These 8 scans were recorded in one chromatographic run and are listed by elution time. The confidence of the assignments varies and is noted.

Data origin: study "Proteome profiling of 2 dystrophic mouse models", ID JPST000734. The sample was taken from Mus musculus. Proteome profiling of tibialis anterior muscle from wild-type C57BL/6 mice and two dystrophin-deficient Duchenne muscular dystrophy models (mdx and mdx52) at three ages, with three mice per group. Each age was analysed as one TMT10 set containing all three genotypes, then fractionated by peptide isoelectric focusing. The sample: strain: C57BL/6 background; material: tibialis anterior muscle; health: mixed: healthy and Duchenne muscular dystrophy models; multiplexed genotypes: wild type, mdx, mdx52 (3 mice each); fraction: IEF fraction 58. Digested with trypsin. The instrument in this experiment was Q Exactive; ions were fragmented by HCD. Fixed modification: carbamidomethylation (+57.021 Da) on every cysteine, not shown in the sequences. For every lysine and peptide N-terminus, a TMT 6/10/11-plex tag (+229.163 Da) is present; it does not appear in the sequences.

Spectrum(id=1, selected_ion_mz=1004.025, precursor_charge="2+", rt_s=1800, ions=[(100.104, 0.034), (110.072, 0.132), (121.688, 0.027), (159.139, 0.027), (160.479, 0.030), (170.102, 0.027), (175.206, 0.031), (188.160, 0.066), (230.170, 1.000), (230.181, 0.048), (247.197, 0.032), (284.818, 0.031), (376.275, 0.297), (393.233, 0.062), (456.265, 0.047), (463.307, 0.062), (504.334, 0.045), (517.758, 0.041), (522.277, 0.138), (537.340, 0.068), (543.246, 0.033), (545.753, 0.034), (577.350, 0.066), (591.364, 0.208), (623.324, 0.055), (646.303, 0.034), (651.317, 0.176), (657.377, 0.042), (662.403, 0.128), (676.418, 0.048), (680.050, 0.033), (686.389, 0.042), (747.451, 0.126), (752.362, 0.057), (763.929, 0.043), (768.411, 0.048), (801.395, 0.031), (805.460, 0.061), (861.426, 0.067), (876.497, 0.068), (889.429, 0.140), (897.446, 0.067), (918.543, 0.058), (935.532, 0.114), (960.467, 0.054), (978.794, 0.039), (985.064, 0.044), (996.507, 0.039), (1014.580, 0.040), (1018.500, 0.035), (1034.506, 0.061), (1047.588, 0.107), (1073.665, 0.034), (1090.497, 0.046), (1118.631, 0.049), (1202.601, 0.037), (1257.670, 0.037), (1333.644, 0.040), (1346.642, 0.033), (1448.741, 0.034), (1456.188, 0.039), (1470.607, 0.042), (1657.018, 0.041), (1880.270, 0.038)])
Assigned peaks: 376.275 [y1], 504.334 [y2], 591.364 [y3], 662.403 [y4], 805.460 [y5], 918.543 [y6], 1047.588 [y7], 1118.631 [y8], 393.233 [b1], 522.277 [b2], 651.317 [b3], 752.362 [b4], 889.429 [b5], 960.467 [b6], 623.324 [a3], 861.426 [a5], 110.072 [immonium H], 230.170 [tag ion]
Rank 1: YEETHAELE[Methyl]ASQK [0.90]
Intensity explained: 58%
Observed mass: 2006.035 Da
Residues the ladder does not order: none

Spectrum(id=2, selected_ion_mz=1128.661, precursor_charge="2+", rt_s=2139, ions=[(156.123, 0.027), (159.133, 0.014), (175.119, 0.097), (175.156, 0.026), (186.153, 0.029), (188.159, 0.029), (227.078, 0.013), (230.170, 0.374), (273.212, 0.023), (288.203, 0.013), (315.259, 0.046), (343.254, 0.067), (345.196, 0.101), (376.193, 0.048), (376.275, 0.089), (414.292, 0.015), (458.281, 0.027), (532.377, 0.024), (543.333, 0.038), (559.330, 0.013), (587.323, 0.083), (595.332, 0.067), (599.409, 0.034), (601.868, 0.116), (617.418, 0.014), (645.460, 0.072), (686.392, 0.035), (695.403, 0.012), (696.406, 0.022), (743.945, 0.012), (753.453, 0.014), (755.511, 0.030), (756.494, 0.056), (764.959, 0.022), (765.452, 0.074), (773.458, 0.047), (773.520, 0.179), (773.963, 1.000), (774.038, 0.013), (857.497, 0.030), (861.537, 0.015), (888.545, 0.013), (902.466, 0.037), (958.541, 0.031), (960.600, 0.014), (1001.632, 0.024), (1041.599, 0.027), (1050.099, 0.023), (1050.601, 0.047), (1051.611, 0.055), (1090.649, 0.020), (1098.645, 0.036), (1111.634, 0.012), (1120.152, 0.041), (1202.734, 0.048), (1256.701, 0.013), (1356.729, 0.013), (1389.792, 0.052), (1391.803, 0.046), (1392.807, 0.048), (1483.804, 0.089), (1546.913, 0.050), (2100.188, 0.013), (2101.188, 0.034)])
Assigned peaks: 175.119 [y1], 532.377 [y2], 645.460 [y3], 773.520 [y4], 888.545 [y5], 1001.632 [y6], 1356.729 [y9], 857.497 [y10++], 343.254 [b1], 414.292 [b2], 543.333 [b3], 1483.804 [b9], 1041.599 [b12++], 755.511 [y4-H2O], 756.494 [y4-NH3], 315.259 [a1], 1120.152 [prec-NH3++], 599.409 [internal QLK], 230.170 [tag ion]
Rank 1: IAEKD[Dehydrated]EEIDQLKR [0.70] or IAEKDEE[Dehydrated]IDQLKR [0.10] or IAEKDE[Dehydrated]EIDQLKR [0.10]
Observed mass: 2255.307 Da

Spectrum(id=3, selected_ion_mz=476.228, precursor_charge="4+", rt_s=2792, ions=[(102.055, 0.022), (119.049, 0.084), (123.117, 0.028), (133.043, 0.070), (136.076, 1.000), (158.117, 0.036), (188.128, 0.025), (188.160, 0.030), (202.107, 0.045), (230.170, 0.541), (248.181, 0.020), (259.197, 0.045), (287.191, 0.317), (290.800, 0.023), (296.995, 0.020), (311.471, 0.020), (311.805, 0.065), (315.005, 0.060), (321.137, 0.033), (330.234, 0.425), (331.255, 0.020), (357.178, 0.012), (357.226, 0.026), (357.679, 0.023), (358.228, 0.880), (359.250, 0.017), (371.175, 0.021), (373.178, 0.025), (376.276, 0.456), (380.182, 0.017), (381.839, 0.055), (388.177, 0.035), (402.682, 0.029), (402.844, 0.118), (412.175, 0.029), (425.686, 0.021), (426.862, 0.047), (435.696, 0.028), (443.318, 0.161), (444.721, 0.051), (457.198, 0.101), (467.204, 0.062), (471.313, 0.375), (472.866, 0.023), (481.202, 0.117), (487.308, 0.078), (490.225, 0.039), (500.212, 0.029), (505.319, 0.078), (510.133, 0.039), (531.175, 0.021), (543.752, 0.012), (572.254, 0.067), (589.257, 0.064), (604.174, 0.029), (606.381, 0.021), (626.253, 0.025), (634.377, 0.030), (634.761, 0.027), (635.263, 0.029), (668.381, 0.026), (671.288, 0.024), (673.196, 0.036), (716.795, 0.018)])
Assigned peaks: no ion series assigned
Rank 1: no peptide assigned
Observed mass: 1900.883 Da

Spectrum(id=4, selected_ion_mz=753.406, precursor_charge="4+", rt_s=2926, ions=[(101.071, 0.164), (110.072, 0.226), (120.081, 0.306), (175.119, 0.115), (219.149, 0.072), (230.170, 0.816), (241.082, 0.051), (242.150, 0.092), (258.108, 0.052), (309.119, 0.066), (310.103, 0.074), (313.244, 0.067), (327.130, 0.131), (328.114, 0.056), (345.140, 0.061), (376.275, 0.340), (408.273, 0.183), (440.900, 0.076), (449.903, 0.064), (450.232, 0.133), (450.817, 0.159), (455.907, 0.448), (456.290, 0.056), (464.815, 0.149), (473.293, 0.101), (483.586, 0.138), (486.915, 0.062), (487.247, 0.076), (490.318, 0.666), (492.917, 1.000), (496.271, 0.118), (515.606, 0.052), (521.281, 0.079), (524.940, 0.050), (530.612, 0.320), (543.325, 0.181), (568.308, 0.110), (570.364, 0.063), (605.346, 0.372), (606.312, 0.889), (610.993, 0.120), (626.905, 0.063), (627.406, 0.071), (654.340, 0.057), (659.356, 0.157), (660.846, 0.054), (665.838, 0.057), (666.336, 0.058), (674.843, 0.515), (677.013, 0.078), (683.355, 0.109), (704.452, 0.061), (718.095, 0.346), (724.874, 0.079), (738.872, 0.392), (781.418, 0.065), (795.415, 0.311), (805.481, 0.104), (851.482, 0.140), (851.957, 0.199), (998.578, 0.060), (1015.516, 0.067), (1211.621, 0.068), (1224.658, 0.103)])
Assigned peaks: 376.275 [y1], 490.318 [y2], 605.346 [y3], 851.482 [y5], 659.356 [b4], 1211.621 [b9], 606.312 [b9++], 674.843 [b10++], 450.232 [b10+++], 738.872 [b11++], 492.917 [b11+++], 795.415 [b12++], 530.612 [b12+++], 851.957 [b13++], 568.308 [b13+++], 610.993 [b14+++], 473.293 [y2-NH3], 665.838 [b10-H2O++], 666.336 [b10-NH3++], 1015.516 [b16-NH3++], 242.150 [internal QL], 258.108 [internal QE], 327.130 [internal QES-H2O], 345.140 [internal QES], 101.071 [immonium Q], 110.072 [immonium H], 120.081 [immonium F], 230.170 [tag ion]
Rank 1: SNIDRLEGD[Dehydrated]HQLLQESLVFDNK [0.75] or SNIDRLE[Dehydrated]GDHQLLQESLVFDNK [0.10]
From protein: Alpha-actinin-3 (Actn3, O88990)
Observed mass: 3009.595 Da

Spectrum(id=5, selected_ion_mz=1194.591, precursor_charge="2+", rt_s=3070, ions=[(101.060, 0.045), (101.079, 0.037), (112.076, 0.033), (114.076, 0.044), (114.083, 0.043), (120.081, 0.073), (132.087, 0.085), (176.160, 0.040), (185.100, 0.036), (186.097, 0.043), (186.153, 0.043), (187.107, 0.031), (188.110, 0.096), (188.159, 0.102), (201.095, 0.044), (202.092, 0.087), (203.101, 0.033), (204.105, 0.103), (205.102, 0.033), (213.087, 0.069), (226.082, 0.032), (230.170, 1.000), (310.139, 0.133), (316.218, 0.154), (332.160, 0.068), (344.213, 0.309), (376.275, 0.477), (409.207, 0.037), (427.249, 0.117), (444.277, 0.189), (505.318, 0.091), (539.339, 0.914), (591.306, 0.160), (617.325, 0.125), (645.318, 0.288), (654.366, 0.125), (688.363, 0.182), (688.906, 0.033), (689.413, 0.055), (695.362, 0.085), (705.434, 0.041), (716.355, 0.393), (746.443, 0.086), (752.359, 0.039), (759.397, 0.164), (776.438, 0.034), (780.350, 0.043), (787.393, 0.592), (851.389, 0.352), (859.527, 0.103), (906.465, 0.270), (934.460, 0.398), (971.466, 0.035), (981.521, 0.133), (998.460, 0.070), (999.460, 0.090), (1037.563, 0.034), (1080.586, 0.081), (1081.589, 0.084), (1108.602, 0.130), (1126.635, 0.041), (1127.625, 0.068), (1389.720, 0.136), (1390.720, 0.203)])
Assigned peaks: 376.275 [y1], 505.318 [y2], 705.434 [y4], 1037.563 [y8], 1108.602 [y9], 120.081 [immonium F], 230.170 [tag ion]
Rank 1: LDFENEMATAASSSSLEK [0.35]
Observed mass: 2387.167 Da

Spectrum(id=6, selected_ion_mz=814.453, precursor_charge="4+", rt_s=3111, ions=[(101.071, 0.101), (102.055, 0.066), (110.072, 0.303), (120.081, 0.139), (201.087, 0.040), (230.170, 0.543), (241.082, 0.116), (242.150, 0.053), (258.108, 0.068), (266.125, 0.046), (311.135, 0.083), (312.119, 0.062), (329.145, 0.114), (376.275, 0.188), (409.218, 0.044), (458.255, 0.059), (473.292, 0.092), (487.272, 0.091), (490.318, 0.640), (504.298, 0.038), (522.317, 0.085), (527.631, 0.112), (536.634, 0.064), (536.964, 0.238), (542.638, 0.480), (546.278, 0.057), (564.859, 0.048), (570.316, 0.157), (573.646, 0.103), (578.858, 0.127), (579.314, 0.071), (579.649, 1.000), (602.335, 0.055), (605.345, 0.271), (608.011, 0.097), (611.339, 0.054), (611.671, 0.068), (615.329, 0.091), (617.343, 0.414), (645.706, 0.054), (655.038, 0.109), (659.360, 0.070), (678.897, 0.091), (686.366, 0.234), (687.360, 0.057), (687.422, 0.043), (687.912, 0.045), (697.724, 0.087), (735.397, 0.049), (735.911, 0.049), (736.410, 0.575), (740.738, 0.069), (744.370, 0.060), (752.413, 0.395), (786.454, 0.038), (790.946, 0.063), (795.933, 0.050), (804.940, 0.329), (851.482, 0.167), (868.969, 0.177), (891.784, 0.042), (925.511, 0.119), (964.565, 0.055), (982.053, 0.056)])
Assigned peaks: 376.275 [y1], 490.318 [y2], 605.345 [y3], 752.413 [y4], 851.482 [y5], 964.565 [y6], 458.255 [b2], 686.366 [b4], 522.317 [b5++], 578.858 [b6++], 678.897 [b8++], 736.410 [b9++], 804.940 [b10++], 536.964 [b10+++], 868.969 [b11++], 579.649 [b11+++], 925.511 [b12++], 617.343 [b12+++], 982.053 [b13++], 655.038 [b13+++], 697.724 [b14+++], 740.738 [b15+++], 473.292 [y2-NH3], 795.933 [b10-H2O++], 201.087 [internal E[Methyl]G], 242.150 [internal QL], 258.108 [internal QE], 266.125 [internal HQ], 311.135 [internal QEA-H2O], 329.145 [internal QEA], 101.071 [immonium Q], 102.055 [immonium E], 110.072 [immonium H], 120.081 [immonium F], 230.170 [tag ion]
Rank 1: NNIDKLE[Methyl]GDHQLIQEALVFDNK [0.85]
Intensity explained: 75%
From protein: Alpha-actinin-2 (Actn2, Q9JI91)
Observed mass: 3253.783 Da
Residues the ladder does not order: N1-N2, I3-D4, E7-G8

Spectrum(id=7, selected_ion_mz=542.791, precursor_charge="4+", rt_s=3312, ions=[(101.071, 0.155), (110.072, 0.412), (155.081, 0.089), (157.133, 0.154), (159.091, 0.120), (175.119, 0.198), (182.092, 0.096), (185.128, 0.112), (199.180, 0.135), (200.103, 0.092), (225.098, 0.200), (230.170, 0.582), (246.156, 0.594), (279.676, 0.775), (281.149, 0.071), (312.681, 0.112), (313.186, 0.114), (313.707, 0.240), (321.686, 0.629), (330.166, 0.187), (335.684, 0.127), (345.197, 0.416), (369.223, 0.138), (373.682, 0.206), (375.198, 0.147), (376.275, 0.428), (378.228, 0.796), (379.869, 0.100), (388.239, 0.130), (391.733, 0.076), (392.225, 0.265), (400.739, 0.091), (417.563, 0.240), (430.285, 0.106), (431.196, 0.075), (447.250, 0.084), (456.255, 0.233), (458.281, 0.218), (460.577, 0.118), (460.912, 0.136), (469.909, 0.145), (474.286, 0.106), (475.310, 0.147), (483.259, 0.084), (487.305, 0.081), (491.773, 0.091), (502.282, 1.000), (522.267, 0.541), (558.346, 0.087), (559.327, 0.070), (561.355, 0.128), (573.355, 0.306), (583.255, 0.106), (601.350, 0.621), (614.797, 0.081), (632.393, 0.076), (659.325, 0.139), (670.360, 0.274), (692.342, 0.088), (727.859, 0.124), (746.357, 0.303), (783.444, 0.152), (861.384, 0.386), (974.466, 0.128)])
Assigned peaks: 376.275 [y1], 561.355 [y3], 632.393 [y4], 692.342 [y10++], 727.859 [y11++], 388.239 [b2], 502.282 [b3], 601.350 [b4], 487.305 [y2-NH3], 474.286 [a3], 573.355 [a4], 101.071 [immonium Q], 159.091 [immonium W], 230.170 [tag ion]
Rank 1: GTNVIAGVWLEEAGQK with a calcium ion in place of two protons (+37.947 Da) (unlocalised) [0.90]
From protein: Plectin (Plec, Q9QXS1)
Observed mass: 2167.135 Da

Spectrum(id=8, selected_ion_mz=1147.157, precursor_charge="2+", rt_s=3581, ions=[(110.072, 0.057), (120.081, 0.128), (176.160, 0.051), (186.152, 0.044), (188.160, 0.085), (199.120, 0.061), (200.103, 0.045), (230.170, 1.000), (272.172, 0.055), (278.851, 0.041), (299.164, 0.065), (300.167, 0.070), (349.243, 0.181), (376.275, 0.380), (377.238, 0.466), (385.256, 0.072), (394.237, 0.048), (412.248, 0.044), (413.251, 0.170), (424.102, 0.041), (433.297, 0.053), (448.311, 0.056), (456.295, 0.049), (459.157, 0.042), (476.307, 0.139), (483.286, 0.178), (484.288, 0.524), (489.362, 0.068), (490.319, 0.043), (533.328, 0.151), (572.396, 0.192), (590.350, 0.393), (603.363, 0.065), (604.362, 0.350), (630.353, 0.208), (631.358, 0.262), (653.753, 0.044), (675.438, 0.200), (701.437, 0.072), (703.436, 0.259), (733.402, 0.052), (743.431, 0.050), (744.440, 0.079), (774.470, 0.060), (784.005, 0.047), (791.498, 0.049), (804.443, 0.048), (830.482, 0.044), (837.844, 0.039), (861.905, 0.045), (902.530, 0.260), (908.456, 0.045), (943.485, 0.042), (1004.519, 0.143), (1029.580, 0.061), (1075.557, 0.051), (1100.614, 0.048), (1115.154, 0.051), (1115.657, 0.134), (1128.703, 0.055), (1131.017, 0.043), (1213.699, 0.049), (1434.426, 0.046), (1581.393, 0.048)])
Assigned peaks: 376.275 [y1], 489.362 [y2], 377.238 [b1], 476.307 [b2], 533.328 [b3], 590.350 [b4], 703.436 [b5], 774.470 [b6], 902.530 [b7], 1128.703 [b9], 572.396 [y3-CH4SO], 701.437 [y4-CH4SO], 830.482 [y5-CH4SO], 1004.519 [y6-H2O], 1029.580 [y7-CH4SO], 1075.557 [y7-H2O], 1100.614 [y8-CH4SO], 1213.699 [y9-CH4SO], 630.353 [y9-H2O++], 349.243 [a1], 448.311 [a2], 675.438 [a5], 120.081 [immonium F], 230.170 [tag ion]
Rank 1: FVGGIAQIIAAQEEM[Oxidation]LK isolated at M+1 [0.99]
Intensity explained: 58%
From protein: Talin 2 (Tln2, A0A1L1SQ51)
Observed mass: 2292.299 Da (M+1 peak)
Residues the ladder does not order: A10-M15